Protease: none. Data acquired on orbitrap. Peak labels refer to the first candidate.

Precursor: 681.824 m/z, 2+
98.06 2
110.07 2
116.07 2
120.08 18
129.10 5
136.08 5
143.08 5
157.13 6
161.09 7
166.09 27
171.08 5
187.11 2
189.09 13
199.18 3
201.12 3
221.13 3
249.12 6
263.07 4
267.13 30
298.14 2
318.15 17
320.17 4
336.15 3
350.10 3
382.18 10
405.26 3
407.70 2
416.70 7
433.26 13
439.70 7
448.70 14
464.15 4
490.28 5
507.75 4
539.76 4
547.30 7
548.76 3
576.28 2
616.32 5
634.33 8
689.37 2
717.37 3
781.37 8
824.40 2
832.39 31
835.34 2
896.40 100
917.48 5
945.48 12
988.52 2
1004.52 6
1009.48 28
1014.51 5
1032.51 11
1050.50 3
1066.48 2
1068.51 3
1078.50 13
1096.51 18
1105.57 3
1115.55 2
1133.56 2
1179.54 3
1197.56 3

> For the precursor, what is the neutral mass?
1361.633 Da, i.e. (m/z − 1.00728) × 2.

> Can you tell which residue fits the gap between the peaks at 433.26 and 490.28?
That is a gap of 57.02, so it matches glycine (G) (residue mass 57.02).

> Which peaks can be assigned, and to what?
y1 = 166.09 | y2 = 267.13 | b2 = 320.17 | b3 = 433.26 | b4 = 490.28 | b5 = 547.30 | b6 = 634.33 | b7 = 781.37 | b8 = 896.40 | b8^2 = 448.70 | b9 = 1009.48 | b10 = 1096.51 | b10^2 = 548.76 | b11 = 1197.56 | y2-H2O = 249.12 | y3-H2O = 336.15 | b6-H2O = 616.32 | b7-CH4SO = 717.37 | b7-H2O^2 = 382.18 | b8-CH4SO = 832.39 | b8-H2O^2 = 439.70 | b9-CH4SO = 945.48 | b10-CH4SO = 1032.51 | b10-H2O = 1078.50 | b10-H2O^2 = 539.76 | b11-CH4SO = 1133.56 | b11-H2O = 1179.54 | a3 = 405.26 | a10 = 1068.51 | int. ST-CO = 161.09 | int. ST-H2O = 171.08 | int. ST = 189.09 | int. LS = 201.12 | int. M[+15.9949]D = 263.07 | int. SM[+15.9949]D = 350.10 | immonium F = 120.08 | immonium Y = 136.08

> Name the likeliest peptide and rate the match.
RYLGGSM[+15.9949]DLSTF
Chance of being right: 0.99